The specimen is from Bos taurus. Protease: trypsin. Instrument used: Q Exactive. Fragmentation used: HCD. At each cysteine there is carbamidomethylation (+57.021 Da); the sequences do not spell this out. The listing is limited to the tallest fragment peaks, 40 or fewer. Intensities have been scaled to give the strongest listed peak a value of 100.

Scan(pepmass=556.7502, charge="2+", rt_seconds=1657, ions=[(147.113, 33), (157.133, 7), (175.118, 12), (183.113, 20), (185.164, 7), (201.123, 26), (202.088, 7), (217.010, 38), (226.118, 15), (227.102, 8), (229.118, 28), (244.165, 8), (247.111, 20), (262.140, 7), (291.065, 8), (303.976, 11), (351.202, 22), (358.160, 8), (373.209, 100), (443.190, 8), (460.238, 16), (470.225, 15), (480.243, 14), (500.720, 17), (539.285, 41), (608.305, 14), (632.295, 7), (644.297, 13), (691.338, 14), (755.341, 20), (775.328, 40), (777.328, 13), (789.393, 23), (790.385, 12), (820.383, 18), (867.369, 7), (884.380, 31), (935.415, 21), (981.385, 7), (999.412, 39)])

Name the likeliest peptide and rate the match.
  LDEM[+15.9949]QEGFK: 99%

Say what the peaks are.
147.113 y1
351.202 y3
480.243 y4
608.305 y5
755.341 y6
884.380 y7
999.412 y8
229.118 b2
358.160 b3
691.338 y6-CH4SO
820.383 y7-CH4SO
935.415 y8-CH4SO
981.385 y8-H2O
201.123 a2

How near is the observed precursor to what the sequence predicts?
Taking 556.7501 as the calculated m/z, the error equals +0.2 ppm.

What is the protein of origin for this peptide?
PTB domain-containing engulfment adapter protein 1 (A0AAA9TVE3), residues 322 to 330 (not unique: other genes encoding it, 2).

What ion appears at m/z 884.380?
m/z: 884.380 | Ion: y7 | Description: the last 7 residues (EMQEGFK), charge 1+